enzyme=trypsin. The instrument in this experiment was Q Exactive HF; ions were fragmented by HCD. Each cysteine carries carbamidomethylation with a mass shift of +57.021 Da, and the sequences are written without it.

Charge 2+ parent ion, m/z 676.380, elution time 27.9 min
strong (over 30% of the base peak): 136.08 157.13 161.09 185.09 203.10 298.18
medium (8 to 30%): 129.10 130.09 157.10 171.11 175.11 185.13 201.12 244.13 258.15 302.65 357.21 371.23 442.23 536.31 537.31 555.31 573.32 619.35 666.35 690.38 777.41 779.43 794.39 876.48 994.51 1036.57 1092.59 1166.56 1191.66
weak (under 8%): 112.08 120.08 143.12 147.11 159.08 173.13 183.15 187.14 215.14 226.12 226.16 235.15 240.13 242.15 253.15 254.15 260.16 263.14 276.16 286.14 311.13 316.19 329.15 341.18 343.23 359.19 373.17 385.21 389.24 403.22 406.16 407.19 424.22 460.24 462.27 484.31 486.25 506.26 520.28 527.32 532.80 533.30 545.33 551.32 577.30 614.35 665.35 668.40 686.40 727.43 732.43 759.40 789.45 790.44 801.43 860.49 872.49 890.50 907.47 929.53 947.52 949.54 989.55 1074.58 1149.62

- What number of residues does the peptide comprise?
  13 residues in total.

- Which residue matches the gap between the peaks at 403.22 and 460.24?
  A difference of 57.02 is observed; it matches glycine (G), residue mass 57.02.

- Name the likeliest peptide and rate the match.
  TTLSGIIDKYVAA [0.99]

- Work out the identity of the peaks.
  m/z 161.09: y2
m/z 260.16: y3
m/z 551.32: y5
m/z 666.35: y6
m/z 779.43: y7
m/z 949.54: y9
m/z 1036.57: y10
m/z 203.10: b2
m/z 316.19: b3
m/z 403.22: b4
m/z 460.24: b5
m/z 573.32: b6
m/z 686.40: b7
m/z 801.43: b8
m/z 929.53: b9
m/z 1092.59: b10
m/z 1191.66: b11
m/z 242.15: y3-H2O
m/z 185.09: b2-H2O
m/z 298.18: b3-H2O
m/z 385.21: b4-H2O
m/z 442.23: b5-H2O
m/z 555.31: b6-H2O
m/z 668.40: b7-H2O
m/z 1074.58: b10-H2O
m/z 175.11: a2
m/z 545.33: a6
m/z 240.13: int. LSG-H2O
m/z 258.15: int. LSG
m/z 357.21: int. IDK
m/z 359.19: int. TLSG
m/z 371.23: int. LSGI
m/z 407.19: int. DKY
m/z 462.27: int. KYVA
m/z 506.26: int. DKYV
m/z 520.28: int. IDKY
m/z 136.08: imm(Y)